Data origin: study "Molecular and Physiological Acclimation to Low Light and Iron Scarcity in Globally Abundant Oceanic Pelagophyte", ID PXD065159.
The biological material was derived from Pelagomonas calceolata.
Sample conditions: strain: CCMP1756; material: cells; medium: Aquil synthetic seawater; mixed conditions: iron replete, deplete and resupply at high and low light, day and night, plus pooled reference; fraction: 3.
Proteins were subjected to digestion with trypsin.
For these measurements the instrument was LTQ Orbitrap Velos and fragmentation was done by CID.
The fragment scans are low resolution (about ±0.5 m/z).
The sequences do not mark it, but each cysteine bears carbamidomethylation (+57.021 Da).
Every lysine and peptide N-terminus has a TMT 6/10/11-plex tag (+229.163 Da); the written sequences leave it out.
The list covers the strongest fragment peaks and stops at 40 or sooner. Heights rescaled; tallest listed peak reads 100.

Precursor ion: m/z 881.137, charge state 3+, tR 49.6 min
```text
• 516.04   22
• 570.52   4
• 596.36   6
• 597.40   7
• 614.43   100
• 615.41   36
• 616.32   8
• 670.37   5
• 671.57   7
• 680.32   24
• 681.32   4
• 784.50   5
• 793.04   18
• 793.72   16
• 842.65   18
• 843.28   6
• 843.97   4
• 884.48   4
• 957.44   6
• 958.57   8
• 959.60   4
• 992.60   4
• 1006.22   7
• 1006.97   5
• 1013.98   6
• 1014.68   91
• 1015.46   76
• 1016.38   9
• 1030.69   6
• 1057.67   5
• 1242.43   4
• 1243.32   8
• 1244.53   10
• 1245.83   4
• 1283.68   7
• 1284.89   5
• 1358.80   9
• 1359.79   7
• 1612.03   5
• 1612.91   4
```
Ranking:
1. EVSTRLDTINPEVTQDPTLQR (0.90)
Chemical formula: C109[13C]4H190N31[15N]O40 | Backbone bonds with an ion: 5 of 20 | Measured neutral mass: 2640.389 Da | Stretches of unproven order: E1-D7, T8-N10, P11-E12, T14-D16, P17-R21
Annotation: 516.04 -> b7^2+, 596.36 -> y5-18, 597.40 -> y5-17, 614.43 -> y5, 615.41 -> y5 13C, 680.32 -> b10^2+, 793.04 -> b12^2+, 842.65 -> b13^2+, 958.57 -> y8, 959.60 -> y8 13C, 1014.68 -> b16^2+, 1030.69 -> b7, 1057.67 -> y9, 1283.68 -> y11, 1358.80 -> b10, 1359.79 -> b10 13C, 1612.03 -> y14, 1612.91 -> y14 13C